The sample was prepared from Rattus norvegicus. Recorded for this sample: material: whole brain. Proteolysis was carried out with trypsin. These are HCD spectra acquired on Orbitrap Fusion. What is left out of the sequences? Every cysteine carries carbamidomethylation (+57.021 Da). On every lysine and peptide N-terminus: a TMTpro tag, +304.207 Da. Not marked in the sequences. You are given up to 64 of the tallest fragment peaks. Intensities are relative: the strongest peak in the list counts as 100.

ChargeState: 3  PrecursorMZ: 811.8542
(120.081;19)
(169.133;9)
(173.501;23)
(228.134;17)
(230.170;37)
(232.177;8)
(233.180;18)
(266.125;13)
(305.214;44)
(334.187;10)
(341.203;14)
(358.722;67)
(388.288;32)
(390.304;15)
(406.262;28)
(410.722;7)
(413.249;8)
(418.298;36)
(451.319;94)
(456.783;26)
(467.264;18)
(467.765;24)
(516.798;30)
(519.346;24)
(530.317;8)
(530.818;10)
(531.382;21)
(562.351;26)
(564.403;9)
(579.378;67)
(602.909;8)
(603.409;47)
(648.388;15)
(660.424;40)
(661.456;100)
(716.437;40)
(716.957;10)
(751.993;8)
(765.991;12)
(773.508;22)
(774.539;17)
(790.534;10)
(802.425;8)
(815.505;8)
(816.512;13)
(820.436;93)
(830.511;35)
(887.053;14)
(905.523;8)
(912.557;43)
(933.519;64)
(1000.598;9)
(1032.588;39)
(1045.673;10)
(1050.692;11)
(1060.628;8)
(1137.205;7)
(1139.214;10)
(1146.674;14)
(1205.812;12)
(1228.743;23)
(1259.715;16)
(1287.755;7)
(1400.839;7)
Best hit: LLEIKPEVELPLK
Posterior probability: 0.99
Modified residues: only the fixed ones; Calculated monoisotopic mass: 2432.5440 Da; Error: -1.3 ppm; Bonds covered: 10 of 12; Measured neutral mass: 2432.541 Da
Matched peaks:
m/z 305.21: tag ion
m/z 390.30: a1+
m/z 418.30: b1+
m/z 451.32: y1+
m/z 531.38: b2+
m/z 564.40: y2+
m/z 603.41: b5++
m/z 660.42: b3+
m/z 661.46: y3+
m/z 765.99: b8++
m/z 773.51: b4+
m/z 774.54: y4+
m/z 830.51: b9++
m/z 887.05: b10++
m/z 1205.81: b5+
m/z 1228.74: y8+